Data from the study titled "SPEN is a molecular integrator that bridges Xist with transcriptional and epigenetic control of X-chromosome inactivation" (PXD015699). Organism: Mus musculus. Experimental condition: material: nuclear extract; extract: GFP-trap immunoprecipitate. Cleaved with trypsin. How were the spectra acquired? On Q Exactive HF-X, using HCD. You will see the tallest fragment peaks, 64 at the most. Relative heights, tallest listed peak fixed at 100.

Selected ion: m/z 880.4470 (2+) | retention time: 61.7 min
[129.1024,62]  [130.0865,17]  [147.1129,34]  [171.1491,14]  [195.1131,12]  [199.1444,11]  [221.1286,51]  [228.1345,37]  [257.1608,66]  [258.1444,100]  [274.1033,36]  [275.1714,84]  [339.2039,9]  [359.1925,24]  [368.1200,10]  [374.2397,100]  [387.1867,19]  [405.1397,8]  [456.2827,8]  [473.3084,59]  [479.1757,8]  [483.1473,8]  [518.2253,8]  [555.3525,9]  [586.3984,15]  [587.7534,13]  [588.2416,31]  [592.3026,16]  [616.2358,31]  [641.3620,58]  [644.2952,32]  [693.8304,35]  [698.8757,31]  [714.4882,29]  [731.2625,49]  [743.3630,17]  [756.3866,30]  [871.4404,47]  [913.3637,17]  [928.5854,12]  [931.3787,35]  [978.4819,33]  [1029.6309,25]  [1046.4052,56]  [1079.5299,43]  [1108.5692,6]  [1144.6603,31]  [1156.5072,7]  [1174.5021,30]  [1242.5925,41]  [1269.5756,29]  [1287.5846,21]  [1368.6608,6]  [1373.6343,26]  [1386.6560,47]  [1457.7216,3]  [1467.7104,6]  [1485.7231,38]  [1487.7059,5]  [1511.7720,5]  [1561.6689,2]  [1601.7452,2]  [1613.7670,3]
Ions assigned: y1+ +K = 147.11; y2+ +Q = 275.17; y3+ +V = 374.24; y4+ +V = 473.31; y5+ +I = 586.40; y6+ +K = 714.49; y8+ +VD = 928.59; y9+ +T = 1029.63; y10+ +D = 1144.66; y11++ +H = 641.36; y12++ +D = 698.88; y13+ +D = 1511.77; y13++ = 756.39; b4+ = 479.18; b5+ +H = 616.24; b6+ +D = 731.26; b8+ +TV = 931.38; b9+ +D = 1046.41; b10+ +K = 1174.50; b10++ = 587.75; b11+ +I = 1287.58; b11++ = 644.30; b12+ +V = 1386.66; b12++ = 693.83; b13+ +V = 1485.72; b13++ = 743.36; b14+ +Q = 1613.77; y1-H2O+ = 129.10; y1-NH3+ = 130.09; y2-H2O+ = 257.16; y2-NH3+ = 258.14; y4-NH3+ = 456.28; b8-H2O+ = 913.36; b11-H2O+ = 1269.58; b13-H2O+ = 1467.71; a2+ = 221.13; a5+ = 588.24; a13+ = 1457.72; precursor-H2O++ = 871.44; VV-CO internal = 171.15; VV internal = 199.14; VQ internal = 228.13; DDH internal = 368.12; DDHD internal = 483.15
Peptide call: TFDDHDTVDKIVVQK
Confidence: 99%
PTMs: none
Molecular formula: C77H122N20O27
Matched intensity: 82%
Backbone bonds with an ion: 13 of 14
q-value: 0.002
Precursor neutral mass: 1758.879 Da
Order taken from the database: T1-F2